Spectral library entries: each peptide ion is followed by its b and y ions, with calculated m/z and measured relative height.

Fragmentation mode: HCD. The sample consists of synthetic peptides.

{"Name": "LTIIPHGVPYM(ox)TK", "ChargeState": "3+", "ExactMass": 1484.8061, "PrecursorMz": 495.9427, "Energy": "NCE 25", "peak_list": [[147.113, 11, "y_1"], [215.139, 534, "b_2"], [248.160, 11, "y_2"], [328.160, 26, "y_5^2"], [328.223, 38, "b_3"], [416.258, 10, "b_8^2"], [474.734, 130, "y_8^2"], [523.260, 1000, "y_9^2"], [579.802, 181, "y_10^2"], [636.344, 366, "y_11^2"], [655.312, 153, "y_5"], [686.868, 386, "y_12^2"], [754.380, 26, "y_6"], [811.402, 88, "y_7"], [831.509, 14, "b_8"], [948.461, 26, "y_8"], [1045.514, 140, "y_9"]]}

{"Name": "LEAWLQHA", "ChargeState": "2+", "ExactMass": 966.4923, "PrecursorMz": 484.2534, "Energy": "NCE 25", "peak_list": [[227.114, 135, "y_2"], [243.134, 743, "b_2"], [314.171, 157, "b_3"], [355.172, 100, "y_3"], [468.257, 290, "y_4"], [654.336, 169, "y_5"], [725.373, 1000, "y_6"], [854.416, 212, "y_7"]]}

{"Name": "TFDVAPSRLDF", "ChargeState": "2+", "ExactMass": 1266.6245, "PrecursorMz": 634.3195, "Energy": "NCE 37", "peak_list": [[166.086, 88, "y_1"], [249.123, 426, "b_2"], [281.113, 23, "y_2"], [364.150, 875, "b_3"], [367.695, 46, "y_6^2"], [463.219, 33, "b_4"], [550.298, 28, "y_4"], [637.330, 53, "y_5"], [734.383, 1000, "y_6"], [805.420, 727, "y_7"], [874.442, 9, "b_8"], [904.489, 426, "y_8"], [1019.516, 565, "y_9"], [1102.553, 8, "b_10"], [1166.584, 9, "y_10"]]}

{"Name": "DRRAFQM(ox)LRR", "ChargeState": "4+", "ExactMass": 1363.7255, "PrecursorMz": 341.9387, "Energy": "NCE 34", "peak_list": [[166.114, 45, "y_2^2"], [175.119, 1000, "y_1"], [214.622, 327, "b_3^2"], [216.119, 7, "b_5^3"], [222.656, 207, "y_3^2"], [250.140, 156, "b_4^2"], [272.135, 100, "b_2"], [323.675, 655, "b_5^2"], [360.203, 122, "y_5^2"], [387.704, 707, "b_6^2"], [397.545, 60, "b_9^3"], [433.737, 97, "y_6^2"], [461.222, 28, "b_7^2"], [469.255, 34, "y_7^2"], [646.342, 48, "b_5"]]}

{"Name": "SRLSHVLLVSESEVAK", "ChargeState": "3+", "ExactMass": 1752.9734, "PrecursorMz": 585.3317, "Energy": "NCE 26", "peak_list": [[147.113, 44, "y_1"], [218.150, 47, "y_2"], [291.161, 262, "b_5^2"], [317.218, 31, "y_3"], [340.696, 792, "b_6^2"], [397.238, 1000, "b_7^2"], [424.722, 11, "y_8^2"], [446.261, 15, "y_4"], [453.780, 791, "b_8^2"], [503.314, 209, "b_9^2"], [533.293, 88, "y_5"], [546.830, 45, "b_10^2"], [581.315, 425, "b_5"], [611.351, 53, "b_11^2"], [654.867, 19, "b_12^2"], [662.336, 104, "y_6"], [680.384, 209, "b_6"], [719.388, 56, "b_13^2"], [749.368, 636, "y_7"], [768.923, 47, "b_14^2"], [793.468, 105, "b_7"], [804.441, 17, "b_15^2"], [848.436, 544, "y_8"], [906.552, 68, "b_8"], [961.520, 443, "y_9"], [1005.620, 12, "b_9"], [1074.604, 250, "y_10"], [1173.672, 11, "y_11"]]}